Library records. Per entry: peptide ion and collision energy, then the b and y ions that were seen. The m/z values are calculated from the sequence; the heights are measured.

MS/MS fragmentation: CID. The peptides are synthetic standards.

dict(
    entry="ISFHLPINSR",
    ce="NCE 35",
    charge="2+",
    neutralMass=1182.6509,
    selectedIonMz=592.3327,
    mz=[175.119,201.123,262.151,293.669,348.192,348.197,350.211,376.194,418.741,485.251,489.278,492.275,505.277,535.791,586.331,598.335,695.388,699.415,808.472,836.474,922.515,983.542,1009.547,1070.574],
    intensity=[0.01,0.01,0.01,0.01,0.01,0.01,0.01,0.02,0.24,0.32,0.02,0.22,0.01,0.15,1.00,0.12,0.01,0.46,0.01,0.11,0.01,0.02,0.01,0.01],
    label=["y1","b2","y2","y5++","b3","b6++","y6++","y3","y7++","b4","y4","y8++","b9++","y9++","y5","b5","b6","y6","b7","y7","b8","y8","b9","y9"]
)

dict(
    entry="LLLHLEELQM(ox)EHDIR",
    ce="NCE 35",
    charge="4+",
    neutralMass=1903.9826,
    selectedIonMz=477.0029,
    mz=[175.119,202.119,227.175,239.163,270.648,288.203,295.705,315.480,335.169,340.259,353.175,360.226,403.230,408.687,424.747,439.203,472.716,477.318,481.289,501.594,522.584,529.258,540.289,545.319,590.402,593.780,597.973,618.836,658.301,669.331,683.358,714.843,719.445,751.887,783.372,809.401,816.367,848.488,896.457,944.425,961.572],
    intensity=[0.01,0.01,0.17,0.01,0.01,0.22,0.01,0.01,0.01,0.01,0.01,0.03,0.01,0.01,0.03,0.01,0.01,0.01,0.01,0.01,0.20,0.07,0.13,0.01,0.01,0.12,1.00,0.01,0.09,0.01,0.01,0.23,0.01,0.01,0.02,0.01,0.01,0.02,0.01,0.01,0.01],
    label=["y1","y3++","b2","b4++","y4++","y2","b5++","y7+++","y5++","b3","y8+++","b6++","y3","y6++","b7++","y10+++","y7++","b4","b8++","b12+++","y12+++","y8++","y4","b9++","b5","y9++","y14+++","b10++","y10++","y5","b11++","y11++","b6","b12++","y12++","b13++","y6","b7","y14++","y7","b8"]
)

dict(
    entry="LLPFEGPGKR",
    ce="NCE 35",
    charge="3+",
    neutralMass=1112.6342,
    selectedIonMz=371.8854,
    mz=[152.111,175.119,227.175,229.148,257.658,303.214,322.180,324.228,395.714,444.240,457.288,470.269,471.297,500.782,514.310,600.339,643.352,657.361,790.421,811.435],
    intensity=[0.01,0.01,0.21,0.01,0.01,0.01,0.01,0.01,0.01,1.00,0.01,0.01,0.01,0.01,0.01,0.01,0.01,0.01,0.01,0.01],
    label=["y2++","y1","b2","y4++","y5++","y2","y6++","b3","y7++","y8++","y4","b9++","b4","y9++","y5","b5","y6","b6","y7","b8"]
)

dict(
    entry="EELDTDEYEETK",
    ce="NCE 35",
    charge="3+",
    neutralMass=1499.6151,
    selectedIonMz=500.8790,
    mz=[147.113,189.105,248.160,253.626,259.092,335.158,372.177,377.203,399.679,457.193,487.203,506.246,507.717,565.230,588.251,621.772,669.309,686.294,703.278,798.352,832.321,913.379,995.384,1014.426,1124.427],
    intensity=[0.06,0.03,0.06,0.10,0.08,0.30,0.11,0.25,0.27,0.25,0.34,0.18,0.24,1.00,0.17,0.96,0.71,0.06,0.39,0.20,0.36,0.04,0.02,0.01,0.01],
    label=["y1","y3++","y2","y4++","b2","y5++","b3","y3","y6++","y7++","b4","y4","y8++","y9++","b5","y10++","y5","y11++","b6","y6","b7","y7","b8","y8","b9"]
)